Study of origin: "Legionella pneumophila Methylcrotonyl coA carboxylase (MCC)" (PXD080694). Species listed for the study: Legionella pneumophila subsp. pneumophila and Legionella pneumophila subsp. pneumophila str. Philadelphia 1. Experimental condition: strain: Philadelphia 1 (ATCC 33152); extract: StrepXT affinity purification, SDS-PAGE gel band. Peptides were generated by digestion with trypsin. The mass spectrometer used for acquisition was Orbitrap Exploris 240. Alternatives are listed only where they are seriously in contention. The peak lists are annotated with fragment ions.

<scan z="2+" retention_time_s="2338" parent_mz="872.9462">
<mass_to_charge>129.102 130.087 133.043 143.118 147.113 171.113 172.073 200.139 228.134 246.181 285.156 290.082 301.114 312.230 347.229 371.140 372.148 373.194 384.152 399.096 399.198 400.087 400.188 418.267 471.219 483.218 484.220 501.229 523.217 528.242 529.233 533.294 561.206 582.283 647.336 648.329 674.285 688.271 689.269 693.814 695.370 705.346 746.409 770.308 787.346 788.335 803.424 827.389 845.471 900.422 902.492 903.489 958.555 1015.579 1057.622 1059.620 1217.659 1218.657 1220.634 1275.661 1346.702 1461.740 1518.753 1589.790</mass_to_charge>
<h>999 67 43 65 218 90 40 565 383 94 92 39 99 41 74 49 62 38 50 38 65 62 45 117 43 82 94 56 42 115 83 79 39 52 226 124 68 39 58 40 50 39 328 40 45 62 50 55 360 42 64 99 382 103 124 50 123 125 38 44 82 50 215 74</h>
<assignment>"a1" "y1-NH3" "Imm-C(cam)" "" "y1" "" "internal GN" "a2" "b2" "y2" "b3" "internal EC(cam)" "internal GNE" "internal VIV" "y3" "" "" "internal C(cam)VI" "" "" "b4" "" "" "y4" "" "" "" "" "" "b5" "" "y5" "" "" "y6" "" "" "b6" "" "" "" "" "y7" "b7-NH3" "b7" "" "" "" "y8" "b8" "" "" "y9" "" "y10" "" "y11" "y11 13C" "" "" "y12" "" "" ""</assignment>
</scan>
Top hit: (cam)-VAGNEC(cam)VIVVNDATVK (prob. 65%)